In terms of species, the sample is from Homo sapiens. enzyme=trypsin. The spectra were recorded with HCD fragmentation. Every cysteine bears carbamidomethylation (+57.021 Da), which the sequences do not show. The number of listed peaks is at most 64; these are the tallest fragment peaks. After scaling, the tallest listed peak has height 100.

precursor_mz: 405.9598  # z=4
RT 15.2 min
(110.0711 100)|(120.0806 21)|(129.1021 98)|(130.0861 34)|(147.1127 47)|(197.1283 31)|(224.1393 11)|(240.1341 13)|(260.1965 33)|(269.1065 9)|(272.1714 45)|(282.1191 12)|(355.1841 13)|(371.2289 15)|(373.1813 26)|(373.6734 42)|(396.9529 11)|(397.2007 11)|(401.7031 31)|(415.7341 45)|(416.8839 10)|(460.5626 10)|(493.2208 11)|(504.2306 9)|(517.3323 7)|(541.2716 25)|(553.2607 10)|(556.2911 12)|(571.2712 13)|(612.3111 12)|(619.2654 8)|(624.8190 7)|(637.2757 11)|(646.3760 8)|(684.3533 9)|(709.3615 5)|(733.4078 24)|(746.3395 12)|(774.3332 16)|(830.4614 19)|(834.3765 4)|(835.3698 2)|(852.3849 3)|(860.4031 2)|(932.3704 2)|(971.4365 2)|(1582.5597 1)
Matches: {"QLMHSGHPSEKEIK": 0.99}
Elemental formula: C69H113N21O22S | Theoretical neutral mass: 1619.8090 Da | Precursor mass error: +0.7 ppm | Explained intensity: 66% | From protein: Spectrin beta chain, non-erythrocytic 1 (SPTBN1, Q01082) | Protein's organism: Homo sapiens | Measured neutral mass: 1619.810 Da | Order taken from the database: Q1-L2, S5-H7, K11-E12
Identified fragments: 110.0711 immonium H; 129.1021 y1-H2O; 130.0861 y1-NH3; 147.1127 y1; 224.1393 b2-H2O; 260.1965 y2; 269.1065 internal MH; 282.1191 internal HSG; 371.2289 y3-H2O; 401.7031 parent-NH3(4+); 415.7341 y7(2+); 416.8839 y11(3+); 460.5626 y12(3+); 493.2208 b4-NH3; 517.3323 y4; 556.2911 y10(2+); 571.2712 internal PSEKE; 624.8190 y11(2+); 637.2757 b6-NH3; 646.3760 y5; 684.3533 internal PSEKEI; 733.4078 y6; 774.3332 b7-NH3; 830.4614 y7